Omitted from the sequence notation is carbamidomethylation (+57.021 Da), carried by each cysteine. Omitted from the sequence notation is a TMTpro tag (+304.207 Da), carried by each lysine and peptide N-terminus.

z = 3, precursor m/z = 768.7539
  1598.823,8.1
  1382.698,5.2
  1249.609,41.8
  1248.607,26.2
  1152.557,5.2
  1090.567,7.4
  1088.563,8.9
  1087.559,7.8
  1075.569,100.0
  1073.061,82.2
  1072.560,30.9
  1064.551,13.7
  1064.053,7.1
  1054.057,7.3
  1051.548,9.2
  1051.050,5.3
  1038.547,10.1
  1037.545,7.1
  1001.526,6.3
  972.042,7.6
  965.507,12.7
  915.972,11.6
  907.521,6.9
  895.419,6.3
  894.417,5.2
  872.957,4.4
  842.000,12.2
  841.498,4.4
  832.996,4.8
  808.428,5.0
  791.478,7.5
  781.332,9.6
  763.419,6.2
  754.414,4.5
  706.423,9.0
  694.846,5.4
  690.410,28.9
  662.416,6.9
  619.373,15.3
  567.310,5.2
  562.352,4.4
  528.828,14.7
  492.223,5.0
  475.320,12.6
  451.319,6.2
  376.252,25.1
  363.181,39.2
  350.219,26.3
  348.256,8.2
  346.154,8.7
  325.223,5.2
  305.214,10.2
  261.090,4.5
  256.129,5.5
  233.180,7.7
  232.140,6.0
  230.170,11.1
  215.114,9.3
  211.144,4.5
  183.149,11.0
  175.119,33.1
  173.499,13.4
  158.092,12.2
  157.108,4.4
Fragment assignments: 157.108: y1-H2O | 158.092: y1-NH3 | 175.119: y1 | 215.114: y2-NH3 | 232.140: y2 | 256.129: internal PGT | 305.214: tag ion | 346.154: y3-NH3 | 348.256: a1 | 363.181: y3 | 376.252: b1 | 475.320: b2 | 492.223: y4 | 528.828: b8 2+ | 562.352: b3 | 619.373: b4 | 662.416: a5 | 690.410: b5 | 781.332: y7 | 841.498: b15 2+ | 894.417: y8 | 1248.607: y12
Rank 1: AVSGAPLRPGTVLGTMEMGR 0.99
PTMs: only the fixed ones; Calculated mass: 2303.2414 Da; Precursor mass error: -0.7 ppm; Matched intensity: 34%; Backbone bonds with an ion: 13 of 19; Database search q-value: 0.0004

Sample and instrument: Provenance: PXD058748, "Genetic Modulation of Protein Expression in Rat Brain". The sample is from Rattus norvegicus. Conditions of this sample: material: whole brain. Proteins were subjected to digestion with trypsin. Acquisition: HCD on Orbitrap Fusion.